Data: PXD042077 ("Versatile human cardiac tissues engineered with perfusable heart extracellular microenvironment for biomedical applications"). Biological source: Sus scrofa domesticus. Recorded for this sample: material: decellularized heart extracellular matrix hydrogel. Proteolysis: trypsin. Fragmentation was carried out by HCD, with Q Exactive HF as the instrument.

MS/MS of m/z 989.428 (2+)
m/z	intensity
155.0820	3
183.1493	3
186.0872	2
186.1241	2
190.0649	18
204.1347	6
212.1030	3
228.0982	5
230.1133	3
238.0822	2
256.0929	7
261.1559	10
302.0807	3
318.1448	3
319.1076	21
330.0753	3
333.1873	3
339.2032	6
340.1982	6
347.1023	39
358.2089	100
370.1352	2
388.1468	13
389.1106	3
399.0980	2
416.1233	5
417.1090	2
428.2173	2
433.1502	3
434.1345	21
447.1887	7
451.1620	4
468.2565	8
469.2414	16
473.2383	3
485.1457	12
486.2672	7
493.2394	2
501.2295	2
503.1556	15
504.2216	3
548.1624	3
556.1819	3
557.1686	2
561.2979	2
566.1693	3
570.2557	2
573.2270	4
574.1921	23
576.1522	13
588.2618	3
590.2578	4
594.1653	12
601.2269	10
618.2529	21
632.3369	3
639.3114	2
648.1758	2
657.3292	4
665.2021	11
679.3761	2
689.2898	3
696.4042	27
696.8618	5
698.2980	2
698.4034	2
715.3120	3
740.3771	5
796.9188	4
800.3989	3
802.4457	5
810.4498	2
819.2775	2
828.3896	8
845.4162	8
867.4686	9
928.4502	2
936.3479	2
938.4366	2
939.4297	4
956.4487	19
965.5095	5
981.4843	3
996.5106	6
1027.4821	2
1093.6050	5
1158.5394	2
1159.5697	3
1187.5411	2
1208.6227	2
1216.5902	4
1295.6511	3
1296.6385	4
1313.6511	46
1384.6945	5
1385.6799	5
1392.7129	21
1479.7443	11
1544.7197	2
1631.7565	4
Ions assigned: {"y(2)+": 204.1347, "y(3)+": 261.1559, "y(4)+": 358.2089, "y(5)+": 486.2672, "y(7)+": 696.4042, "y(8)+": 810.4498, "y(9)+": 867.4686, "y(10)+": 996.5106, "y(11)+": 1159.5697, "y(12)+": 1216.5902, "y(13)+": 1313.6511, "y(13)++": 657.3292, "y(14)+": 1384.6945, "y(15)+": 1544.7197, "y(16)+": 1631.7565, "b(2)+": 347.1023, "b(3)+": 434.1345, "b(4)+": 594.1653, "b(5)+": 665.2021, "b(7)+": 819.2775, "y(2)-H2O+": 186.1241, "y(4)-H2O+": 340.1982, "y(5)-NH3+": 469.2414, "y(7)-NH3+": 679.3761, "b(3)-H2O+": 416.1233, "b(4)-H2O+": 576.1522, "a(1)+": 190.0649, "a(2)+": 319.1076, "a(4)+": 566.1693, "PG internal": 155.0820, "NP internal": 212.1030, "PGY internal": 318.1448, "PIQ internal": 339.2032, "PGYE internal": 447.1887, "PGYEGN internal": 618.2529}
Best match: (+57.02)-C(+57.02)ESC(+57.02)APGYEGNPIQPGGK
Confidence in the match: fair
Precursor neutral mass: 1976.841 Da